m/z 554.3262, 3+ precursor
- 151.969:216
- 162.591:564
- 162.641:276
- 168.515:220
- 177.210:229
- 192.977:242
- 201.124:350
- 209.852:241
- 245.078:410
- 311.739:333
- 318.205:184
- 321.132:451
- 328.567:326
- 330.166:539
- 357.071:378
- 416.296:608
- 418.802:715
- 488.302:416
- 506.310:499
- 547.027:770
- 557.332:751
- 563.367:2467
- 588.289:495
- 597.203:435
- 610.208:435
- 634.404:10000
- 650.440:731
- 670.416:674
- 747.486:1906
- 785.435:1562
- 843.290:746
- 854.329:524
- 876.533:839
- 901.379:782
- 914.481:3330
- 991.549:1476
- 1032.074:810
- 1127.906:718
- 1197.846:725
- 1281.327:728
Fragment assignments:
416.30	y3
563.37	y4
634.40	y5
747.49	y6
876.53	y7
991.55	y8
557.33	b5
670.42	b6
785.44	b7
914.48	b8
201.12	internal SL
245.08	internal DE
330.17	internal ESL
Best match: KVESLLDEIAFLRK, confident, 99%
Mods: none
Elemental formula: C76H129N19O22
Mass error: +0.5 ppm
Share of listed intensity explained: 65%
Bond coverage: 7 of 13
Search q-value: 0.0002
Protein: Low molecular weight neuronal intermediate filament (neff1, A0A6P6MXY0)
Neutral mass: 1659.957 Da

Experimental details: Sample organism: Carassius carassius. The sample: material: brain; extract: phosphopeptides (TiO2 enrichment). enzyme=trypsin. Measured on Q Exactive.